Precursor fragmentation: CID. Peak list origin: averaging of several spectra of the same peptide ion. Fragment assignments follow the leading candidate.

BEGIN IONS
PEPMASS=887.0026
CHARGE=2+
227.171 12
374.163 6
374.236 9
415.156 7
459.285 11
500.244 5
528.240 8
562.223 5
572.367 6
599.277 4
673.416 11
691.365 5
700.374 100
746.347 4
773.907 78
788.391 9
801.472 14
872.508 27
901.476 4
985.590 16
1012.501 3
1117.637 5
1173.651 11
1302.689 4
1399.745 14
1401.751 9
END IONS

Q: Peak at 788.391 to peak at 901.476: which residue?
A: It works out to 113.085, which fits leucine or isoleucine (L/I) (residue mass 113.084).

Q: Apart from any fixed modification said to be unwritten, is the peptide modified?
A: None to report.

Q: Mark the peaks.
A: 459.285 (y(4)), 572.367 (y(5) +L), 673.416 (y(6) +T), 801.472 (y(7) +Q), 872.508 (y(8) +A), 985.590 (y(9) +L), 1173.651 (y(11) +GM), 1302.689 (y(12) +E), 1399.745 (y(13) +P), 700.374 (y(13)^2), 773.907 (y(14)^2 +F), 227.171 (b(2) +LI), 374.236 (b(3) +F), 788.391 (b(7)), 901.476 (b(8) +L), 691.365 (y(13)-H2O^2), 374.163 (internal-FPE), 415.156 (internal-PEGM), 528.240 (internal-PEGML), 599.277 (internal-PEGMLA)

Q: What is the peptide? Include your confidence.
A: LIFPEGMLAQTLAQLK, 99%

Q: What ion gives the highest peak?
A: m/z 700.374 = y(13)^2; the last 13 residues (PEGMLAQTLAQLK), charge 2+.